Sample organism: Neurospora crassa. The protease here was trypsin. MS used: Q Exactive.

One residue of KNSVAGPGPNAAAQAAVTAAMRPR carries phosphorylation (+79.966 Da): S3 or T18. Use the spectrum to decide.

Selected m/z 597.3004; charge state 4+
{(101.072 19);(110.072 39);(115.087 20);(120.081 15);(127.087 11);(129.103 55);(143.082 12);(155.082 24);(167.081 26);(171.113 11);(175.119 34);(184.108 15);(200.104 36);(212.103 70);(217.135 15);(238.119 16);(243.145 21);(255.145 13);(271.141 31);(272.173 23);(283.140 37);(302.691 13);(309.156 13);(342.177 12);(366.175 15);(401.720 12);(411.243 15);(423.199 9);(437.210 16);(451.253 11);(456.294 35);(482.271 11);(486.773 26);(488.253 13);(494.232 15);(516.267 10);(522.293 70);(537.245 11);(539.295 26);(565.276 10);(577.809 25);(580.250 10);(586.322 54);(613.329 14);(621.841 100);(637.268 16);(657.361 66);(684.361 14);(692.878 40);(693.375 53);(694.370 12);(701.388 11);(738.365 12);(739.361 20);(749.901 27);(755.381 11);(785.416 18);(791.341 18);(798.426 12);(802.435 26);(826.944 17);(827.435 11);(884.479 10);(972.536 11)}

Evidence: y10^2 at 522.293, y12^2 at 621.841 and y13^2 at 657.361. Fits S3. Does not fit T18. The modified site is S3, giving KNS(ph)VAGPGPNAAAQAAVTAAMRPR.

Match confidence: high
Ion assignments: 621.84 -> y12^2, 212.10 -> internal PN, 522.29 -> y10^2, 657.36 -> y13^2, 586.32 -> y11^2, 693.38 -> b8-H3PO4, 692.88 -> y14^2, 283.14 -> internal PNA, 200.10 -> internal AQ, 175.12 -> y1, 271.14 -> internal AAQ, 749.90 -> y15^2, 486.77 -> y9^2, 802.44 -> y7, 539.30 -> b6-H3PO4, 577.81 -> y11-NH3^2, 155.08 -> internal GP, 272.17 -> y2, 243.15 -> b2, 115.09 -> internal AA-CO, 101.07 -> Imm-Q, 785.42 -> y7-NH3, 791.34 -> b8, 826.94 -> y17^2, 637.27 -> b6, 184.11 -> internal PN-CO, 366.18 -> internal PGPN, 613.33 -> y5-NH3, 684.36 -> y6-NH3, 255.15 -> y2-NH3, 309.16 -> internal GPGP, 488.25 -> b11-H3PO4^2, 798.43 -> y16^2, 342.18 -> internal AAAQ, 401.72 -> y7^2, 143.08 -> internal AA, 451.25 -> y8^2, 537.25 -> b11^2, 127.09 -> internal GP-CO, 482.27 -> b5-H3PO4, 701.39 -> y6, 171.11 -> internal VA, 972.54 -> y9, 884.48 -> y8-NH3, 565.28 -> y23^4, 580.25 -> b5